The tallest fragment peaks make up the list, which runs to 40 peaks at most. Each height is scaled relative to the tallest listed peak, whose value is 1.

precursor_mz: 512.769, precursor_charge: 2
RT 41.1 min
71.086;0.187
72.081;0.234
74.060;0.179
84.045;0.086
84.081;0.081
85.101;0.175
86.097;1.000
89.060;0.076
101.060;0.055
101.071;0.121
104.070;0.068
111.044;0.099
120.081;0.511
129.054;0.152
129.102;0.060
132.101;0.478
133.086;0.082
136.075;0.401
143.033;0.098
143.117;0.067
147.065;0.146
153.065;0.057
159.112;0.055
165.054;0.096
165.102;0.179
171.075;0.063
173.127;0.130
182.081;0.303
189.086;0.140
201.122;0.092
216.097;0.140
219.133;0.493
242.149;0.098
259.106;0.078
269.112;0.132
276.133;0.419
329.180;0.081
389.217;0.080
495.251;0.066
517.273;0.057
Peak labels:
| m/z | ion |
|---|---|
| 132.101 | y1+ +L |
| 219.133 | y2+ +S |
| 276.133 | b2+ +FQ |
| 389.217 | b3+ +I |
| 517.273 | b4+ +Q |
| 201.122 | y2-H2O+ |
| 259.106 | b2-NH3+ |
| 171.075 | int(TS-H2O) |
| 189.086 | int(TS) |
| 242.149 | int(QI) |
| 74.060 | imm(T) |
| 84.045 | imm(Q-NH3) |
| 86.097 | imm(L/I) |
| 101.071 | imm(Q) |
| 120.081 | imm(F) |
Call: FQIQTSTSL, 0.99
Chemical formula: C45H73N11O16
Bond coverage: 5 of 8
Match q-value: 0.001
Protein match: Intermembrane lipid transfer protein VPS13A (VPS13A, Q96RL7)
Neutral mass: 1023.523 Da
Residues whose order the peaks leave open: F1-Q2, T5-T7

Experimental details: Species sampled: Homo sapiens. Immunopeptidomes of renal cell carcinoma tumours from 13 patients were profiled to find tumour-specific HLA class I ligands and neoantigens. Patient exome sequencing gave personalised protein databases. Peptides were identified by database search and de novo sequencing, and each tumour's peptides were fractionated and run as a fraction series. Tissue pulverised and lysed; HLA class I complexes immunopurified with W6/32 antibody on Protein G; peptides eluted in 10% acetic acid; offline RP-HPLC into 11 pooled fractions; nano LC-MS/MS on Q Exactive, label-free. Experimental condition: material: kidney tumour tissue; clinical group: renal cell carcinoma; extract: HLA class I immunopeptides (W6/32 immunoprecipitation); fraction: 3. Enzyme field: none; sample not digested. Instrument used: Q Exactive HF.